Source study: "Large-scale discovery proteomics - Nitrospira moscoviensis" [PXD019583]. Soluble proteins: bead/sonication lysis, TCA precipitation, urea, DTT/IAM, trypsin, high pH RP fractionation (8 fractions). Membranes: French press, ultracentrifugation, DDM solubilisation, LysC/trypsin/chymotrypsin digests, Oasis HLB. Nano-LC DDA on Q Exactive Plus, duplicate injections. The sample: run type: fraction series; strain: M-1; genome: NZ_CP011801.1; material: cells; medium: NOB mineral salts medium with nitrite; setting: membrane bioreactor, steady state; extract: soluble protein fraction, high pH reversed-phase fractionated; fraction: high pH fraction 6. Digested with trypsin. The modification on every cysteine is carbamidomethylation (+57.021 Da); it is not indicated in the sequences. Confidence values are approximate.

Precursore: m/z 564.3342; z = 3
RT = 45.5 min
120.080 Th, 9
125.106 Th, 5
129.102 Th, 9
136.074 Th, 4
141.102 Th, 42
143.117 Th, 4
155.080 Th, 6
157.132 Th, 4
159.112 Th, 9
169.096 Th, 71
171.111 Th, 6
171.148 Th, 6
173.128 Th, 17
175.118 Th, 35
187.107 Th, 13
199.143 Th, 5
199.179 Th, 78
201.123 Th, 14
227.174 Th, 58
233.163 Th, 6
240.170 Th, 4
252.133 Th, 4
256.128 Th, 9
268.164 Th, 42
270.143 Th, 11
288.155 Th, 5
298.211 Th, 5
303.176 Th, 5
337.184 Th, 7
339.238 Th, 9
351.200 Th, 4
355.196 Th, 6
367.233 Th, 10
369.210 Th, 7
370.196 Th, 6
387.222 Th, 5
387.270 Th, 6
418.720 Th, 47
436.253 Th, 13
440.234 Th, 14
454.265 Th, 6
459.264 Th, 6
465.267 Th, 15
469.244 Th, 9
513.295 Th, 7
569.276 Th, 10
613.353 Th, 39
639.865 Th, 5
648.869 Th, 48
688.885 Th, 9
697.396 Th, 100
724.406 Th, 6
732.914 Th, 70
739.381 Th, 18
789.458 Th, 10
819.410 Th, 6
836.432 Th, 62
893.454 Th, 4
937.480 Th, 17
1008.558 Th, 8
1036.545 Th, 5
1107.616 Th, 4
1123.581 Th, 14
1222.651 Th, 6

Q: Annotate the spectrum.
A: y1 +R (175.118) | y3 +LV (387.270) | y8++ (513.295) | y10++ +TV (613.353) | y11++ +A (648.869) | y12++ +P (697.396) | y12+++ (465.267) | y13++ +A (732.914) | y14++ +L (789.458) | b2 +LL (227.174) | b3 +A (298.211) | y8-NH3 (1008.558) | y9-NH3 (1107.616) | y11-H2O++ (639.865) | y12-NH3++ (688.885) | y13-NH3++ (724.406) | a2 (199.179) | int. AP-CO (141.102) | int. AP (169.096) | int. PAT-H2O (252.133) | int. PAT (270.143)

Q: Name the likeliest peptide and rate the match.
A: LLAPATVQQRPELVR (firm)
Probably mixed in: LSPAVVSVTPGLEHQR (3+, m/z 563.98): b2 (201.123) | y2 (303.176) | b4 (369.210) | y3 (440.234) | y4 (569.276) | y6 (739.381) | y7 (836.432) | y8 (937.480) | y9 (1036.545) | y10 (1123.581) | y11 (1222.651)